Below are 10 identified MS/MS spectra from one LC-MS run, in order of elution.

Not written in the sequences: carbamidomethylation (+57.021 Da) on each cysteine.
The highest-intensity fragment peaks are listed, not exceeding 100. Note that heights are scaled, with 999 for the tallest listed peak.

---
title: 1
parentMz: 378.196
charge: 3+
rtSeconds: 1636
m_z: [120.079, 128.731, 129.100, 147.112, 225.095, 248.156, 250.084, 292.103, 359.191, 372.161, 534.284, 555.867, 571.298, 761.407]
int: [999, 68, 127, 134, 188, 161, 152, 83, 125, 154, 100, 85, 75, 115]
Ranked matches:
#1 FSHLNSAQTK [high, 90%]
Calculated mass: 1131.5673 Da; Explained intensity: 82%; Order taken from the database: F1-H3, L4-N5, S6-Q8
Fragment matches: immonium F (120.079), internal-SH (225.095), y2 (248.156), b3 (372.161), y1 (147.112), y1-H2O (129.100), y3-NH3 (359.191), y7 (761.407), y5 (534.284)

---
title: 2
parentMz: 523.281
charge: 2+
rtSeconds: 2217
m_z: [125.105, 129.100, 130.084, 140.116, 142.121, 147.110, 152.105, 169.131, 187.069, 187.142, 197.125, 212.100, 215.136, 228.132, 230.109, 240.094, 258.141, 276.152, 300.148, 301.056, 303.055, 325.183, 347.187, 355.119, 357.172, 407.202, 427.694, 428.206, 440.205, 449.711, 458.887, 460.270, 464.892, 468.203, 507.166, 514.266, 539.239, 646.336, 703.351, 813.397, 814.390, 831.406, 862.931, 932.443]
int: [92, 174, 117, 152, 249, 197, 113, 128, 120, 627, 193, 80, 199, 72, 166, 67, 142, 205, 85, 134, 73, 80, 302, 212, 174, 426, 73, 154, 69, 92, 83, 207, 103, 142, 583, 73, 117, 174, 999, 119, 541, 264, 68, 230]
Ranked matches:
#1 LTQGGELAEK [very high, 99%]
Calculated mass: 1044.5451 Da; Explained intensity: 66%; Order taken from the database: L1-T2, G5-E6
Fragment matches: y7 (703.351), a2 (187.142), y8-NH3 (814.390), y8-H2O++ (407.202), y3 (347.187), y8 (831.406), y4 (460.270), y2 (276.152), b2 (215.136), y1 (147.110), b2-H2O (197.125), y1-H2O (129.100), internal-GGEL (357.172), y6 (646.336), internal-TQ (230.109), y2-H2O (258.141), internal-GE (187.069), y8-H2O (813.397), y1-NH3 (130.084), internal-GEL (300.148), b3-H2O (325.183), internal-TQ-H2O (212.100), precursor-H2O++ (514.266), b5-NH3 (440.205)

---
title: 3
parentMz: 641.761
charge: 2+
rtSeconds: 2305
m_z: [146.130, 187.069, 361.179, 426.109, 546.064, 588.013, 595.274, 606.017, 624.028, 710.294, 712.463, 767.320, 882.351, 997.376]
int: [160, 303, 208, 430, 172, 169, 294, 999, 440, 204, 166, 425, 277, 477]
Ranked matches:
#1 EGVDDGDAYGER [very high, 99%]
Calculated mass: 1281.5109 Da; Explained intensity: 42%; Order taken from the database: E1-G2, G6-D7, A8-Y9, G10-R12
Fragment matches: y9 (997.376), y7 (767.320), b2 (187.069), y5 (595.274), y8 (882.351), y3 (361.179)

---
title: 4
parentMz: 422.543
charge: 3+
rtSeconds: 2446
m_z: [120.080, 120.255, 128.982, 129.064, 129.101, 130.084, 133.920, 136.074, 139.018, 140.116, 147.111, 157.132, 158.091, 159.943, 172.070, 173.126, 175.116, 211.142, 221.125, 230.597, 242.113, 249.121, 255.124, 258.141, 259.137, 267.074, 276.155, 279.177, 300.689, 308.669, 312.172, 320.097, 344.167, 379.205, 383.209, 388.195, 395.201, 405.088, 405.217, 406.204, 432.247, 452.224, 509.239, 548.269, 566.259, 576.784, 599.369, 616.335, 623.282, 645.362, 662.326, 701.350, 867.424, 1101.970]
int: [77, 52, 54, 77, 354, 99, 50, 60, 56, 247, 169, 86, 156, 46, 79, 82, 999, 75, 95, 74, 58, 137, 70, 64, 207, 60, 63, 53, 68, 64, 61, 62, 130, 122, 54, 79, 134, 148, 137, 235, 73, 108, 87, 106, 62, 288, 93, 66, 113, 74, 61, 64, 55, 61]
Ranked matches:
#1 GGGARPFGGGGGYR [very high, 99%]
Calculated mass: 1264.6061 Da; Explained intensity: 31%; Order taken from the database: A4-F7, G12-Y13
Fragment matches: y1 (175.116), y1-NH3 (158.091), y3 (395.201), y7 (623.282), y4 (452.224), y5 (509.239), b3 (172.070), immonium F (120.080), y5++ (255.124), y6 (566.259), immonium Y (136.074)

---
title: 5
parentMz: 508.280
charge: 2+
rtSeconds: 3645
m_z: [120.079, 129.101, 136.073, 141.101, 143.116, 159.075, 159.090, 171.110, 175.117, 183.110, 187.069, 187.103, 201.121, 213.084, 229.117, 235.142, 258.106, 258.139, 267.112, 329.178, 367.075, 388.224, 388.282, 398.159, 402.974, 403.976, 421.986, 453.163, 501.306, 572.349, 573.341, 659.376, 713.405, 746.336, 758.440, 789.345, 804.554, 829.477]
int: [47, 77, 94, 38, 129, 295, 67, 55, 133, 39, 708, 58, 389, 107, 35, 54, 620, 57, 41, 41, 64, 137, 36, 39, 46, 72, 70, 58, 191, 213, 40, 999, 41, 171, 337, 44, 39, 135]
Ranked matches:
#1 DAAVSAIAAAR [very high, 99%]
Calculated mass: 1014.5458 Da; Explained intensity: 69%; Order taken from the database: D1-A2
Fragment matches: y7 (659.376), b2 (187.069), b3 (258.106), y8 (758.440), a2 (159.075), y6 (572.349), y5 (501.306), y4 (388.224), y9 (829.477), y1 (175.117), internal-AV-CO (143.116), internal-AV (171.110), internal-AAVS (329.178)

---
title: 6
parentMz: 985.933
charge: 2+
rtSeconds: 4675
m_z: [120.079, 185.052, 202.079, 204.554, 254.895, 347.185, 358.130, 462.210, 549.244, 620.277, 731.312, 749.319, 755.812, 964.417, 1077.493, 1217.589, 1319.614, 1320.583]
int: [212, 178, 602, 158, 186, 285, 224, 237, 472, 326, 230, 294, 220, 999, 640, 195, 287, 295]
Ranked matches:
#1 NSSSFENQLSQEASDAEK [high, 90%]
Calculated mass: 1969.8501 Da; Explained intensity: 83%; Order taken from the database: N1-S2, S3-E6, N7-Q8, S10-Q11, A16-K18
Fragment matches: y9 (964.417), y10 (1077.493), b2 (202.079), y5 (549.244), y6 (620.277), y7 (749.319), y12 (1319.614), y3 (347.185), y4 (462.210), y7-H2O (731.312), b4-H2O (358.130), immonium F (120.079), b2-NH3 (185.052)

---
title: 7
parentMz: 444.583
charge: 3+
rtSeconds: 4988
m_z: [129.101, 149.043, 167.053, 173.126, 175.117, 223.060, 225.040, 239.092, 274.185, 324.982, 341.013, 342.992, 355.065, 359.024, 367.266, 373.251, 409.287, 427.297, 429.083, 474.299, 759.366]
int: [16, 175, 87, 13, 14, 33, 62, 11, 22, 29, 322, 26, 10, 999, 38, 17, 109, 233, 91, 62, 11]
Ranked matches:
#1 KVDMLDGVTVVR [high, 90%]
Calculated mass: 1330.7279 Da; Explained intensity: 5%; Order taken from the database: K1-G7
Fragment matches: y4 (474.299), y2 (274.185), y3 (373.251), y1 (175.117), b7 (759.366)

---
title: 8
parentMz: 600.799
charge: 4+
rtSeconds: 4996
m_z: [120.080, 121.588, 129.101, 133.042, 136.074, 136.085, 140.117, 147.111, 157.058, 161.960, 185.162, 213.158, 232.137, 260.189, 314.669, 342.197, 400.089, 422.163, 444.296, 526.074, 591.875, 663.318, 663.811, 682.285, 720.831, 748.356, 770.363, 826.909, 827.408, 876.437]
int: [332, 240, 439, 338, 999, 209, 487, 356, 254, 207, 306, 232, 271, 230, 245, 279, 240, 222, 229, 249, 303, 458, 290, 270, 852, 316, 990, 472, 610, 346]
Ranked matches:
#1 SGYNVQVIVDDNEHEEKLVGR [high, 90%]
Calculated mass: 2399.1717 Da; Explained intensity: 56%; Order taken from the database: S1-N4, V5-Q6, D11-K17, L18-V19, G20-R21
Fragment matches: immonium Y (136.074), y13++ (770.363), y12++ (720.831), y14++ 13C (827.408), y14++ (826.909), y11++ (663.318), y15++ (876.437), b7 (748.356), internal-VI-CO (185.162), y2 (232.137), internal-VI (213.158), y4 (444.296), b4 (422.163)

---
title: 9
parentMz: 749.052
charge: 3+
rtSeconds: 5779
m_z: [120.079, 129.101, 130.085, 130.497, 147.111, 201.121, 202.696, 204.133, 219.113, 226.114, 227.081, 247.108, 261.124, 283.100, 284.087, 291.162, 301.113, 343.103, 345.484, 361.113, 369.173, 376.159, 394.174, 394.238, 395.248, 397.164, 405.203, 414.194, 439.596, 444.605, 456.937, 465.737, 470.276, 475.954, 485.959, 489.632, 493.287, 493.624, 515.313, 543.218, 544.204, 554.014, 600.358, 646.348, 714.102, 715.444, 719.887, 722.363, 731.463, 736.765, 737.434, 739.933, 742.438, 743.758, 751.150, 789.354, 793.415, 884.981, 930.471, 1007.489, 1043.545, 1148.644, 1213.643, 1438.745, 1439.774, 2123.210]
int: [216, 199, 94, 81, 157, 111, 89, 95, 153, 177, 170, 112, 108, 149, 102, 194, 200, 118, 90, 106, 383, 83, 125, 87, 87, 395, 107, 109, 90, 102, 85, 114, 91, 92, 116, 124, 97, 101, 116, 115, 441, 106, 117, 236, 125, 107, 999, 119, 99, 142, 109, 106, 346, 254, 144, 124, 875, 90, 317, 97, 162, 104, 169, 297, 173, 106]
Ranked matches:
#1 QGDIM(+15.99)VFPQGLLHFQINSGK [very high, 99%]
Calculated mass: 2244.1361 Da; Explained intensity: 58%; Order taken from the database: Q1-D3, M5-F7, P8-Q9, G10-L11, Q15-I16
Fragment matches: y13++ (719.887), y7 (793.415), b5-NH3 (544.204), b4-NH3 (397.164), y8 (930.471), y13 (1438.745), y6 (646.348), immonium F (120.079), b3 (301.113), y1-H2O (129.101), y3 (291.162), internal-PQ (226.114), y11 (1213.643), y9 (1043.545), y1 (147.111), internal-M(+15.99)V-CO (219.113), b3-H2O (283.100), internal-M(+15.99)VF (394.174), b7-H2O (789.354), b5-H2O (543.218), y8++ (465.737), internal-M(+15.99)V (247.108), b4 (414.194), internal-IM(+15.99) (261.124), y4 (405.203), b3-NH3 (284.087), y2 (204.133), y1-NH3 (130.085)

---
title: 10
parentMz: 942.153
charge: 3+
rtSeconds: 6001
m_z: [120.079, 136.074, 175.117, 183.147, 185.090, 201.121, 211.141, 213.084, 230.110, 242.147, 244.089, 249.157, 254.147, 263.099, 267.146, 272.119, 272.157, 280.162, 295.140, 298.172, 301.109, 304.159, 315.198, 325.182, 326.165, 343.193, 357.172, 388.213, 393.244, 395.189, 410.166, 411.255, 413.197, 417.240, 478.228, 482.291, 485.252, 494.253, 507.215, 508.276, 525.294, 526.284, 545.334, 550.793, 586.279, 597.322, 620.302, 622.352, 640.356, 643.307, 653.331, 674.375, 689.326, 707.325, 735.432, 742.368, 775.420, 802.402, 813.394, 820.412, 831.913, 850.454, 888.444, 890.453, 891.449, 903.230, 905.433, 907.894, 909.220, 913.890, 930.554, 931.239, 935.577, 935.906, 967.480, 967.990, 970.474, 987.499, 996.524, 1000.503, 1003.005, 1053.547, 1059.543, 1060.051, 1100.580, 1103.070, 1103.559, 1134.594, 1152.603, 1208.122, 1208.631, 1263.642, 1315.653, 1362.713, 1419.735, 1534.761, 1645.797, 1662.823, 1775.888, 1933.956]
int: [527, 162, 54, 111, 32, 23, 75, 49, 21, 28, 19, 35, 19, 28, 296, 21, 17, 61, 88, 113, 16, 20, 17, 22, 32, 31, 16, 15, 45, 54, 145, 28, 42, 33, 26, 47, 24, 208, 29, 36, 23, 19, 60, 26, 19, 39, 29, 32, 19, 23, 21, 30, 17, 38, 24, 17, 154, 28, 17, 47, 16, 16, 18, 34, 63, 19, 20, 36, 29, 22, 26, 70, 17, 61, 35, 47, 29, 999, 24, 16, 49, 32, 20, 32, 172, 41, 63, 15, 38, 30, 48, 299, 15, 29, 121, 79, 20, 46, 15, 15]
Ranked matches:
#1 FFDPLSLAGTLQDGVYIPDTEKLER [very high, 99%]
Calculated mass: 2823.4331 Da; Explained intensity: 84%; Order taken from the database: G9-T10
Fragment matches: y8 (987.499), immonium F (120.079), y10 (1263.642), a2 (267.146), y8++ (494.253), y9 (1100.580), immonium Y (136.074), y6 (775.420), b3 (410.166), y12 (1419.735), internal-PLS (298.172), internal-PL-CO (183.147), b2 (295.140), y13 (1534.761), internal-PL (211.141), b8 (891.449), internal-PLS-H2O (280.162), y4 (545.334), y1 (175.117), y18++ (1003.005), internal-DP (213.084), y22++ 13C (1208.631), internal-PLSLA (482.291), b7 (820.412), y17++ 13C (967.990), y14 (1662.823), internal-DPLS (413.197), y20++ (1103.070), b6 (707.325), y17++ (967.480), y7 (890.453), y3 (417.240), internal-DPL (326.165), internal-DP-CO (185.090), y19++ 13C (1060.051), internal-TLQ (343.193), y5 (674.375), y22++ (1208.122), b5 (620.302), y8-NH3 (970.474), b4 (507.215), y11 (1362.713), b7-H2O (802.402), internal-FD (263.099), internal-LQ (242.147), internal-PLSL (411.255), y9++ (550.793), y8-H2O++ (485.252), internal-LS (201.121), internal-TLQ-H2O (325.182), internal-AGT (230.110), internal-DGV (272.119), y14-NH3 (1645.797), y2 (304.159), y19++ (1059.543), internal-SLA-H2O (254.147), internal-QD (244.089), y15++ (888.444), internal-SLA (272.157), b6-H2O (689.326), internal-LQD (357.172), y14++ (831.913), internal-QDG (301.109), y15 (1775.888), y17 (1933.956), y6++ (388.213)

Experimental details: The study identifies Nicotiana benthamiana proteins that bind RNA fragments or signal sequences involved in selective small-RNA accumulation. RNA baits were used to trap interacting proteins, which were then identified by LC-MS/MS. Proteolysis was carried out with trypsin. Instrument: Orbitrap Exploris 480, HCD.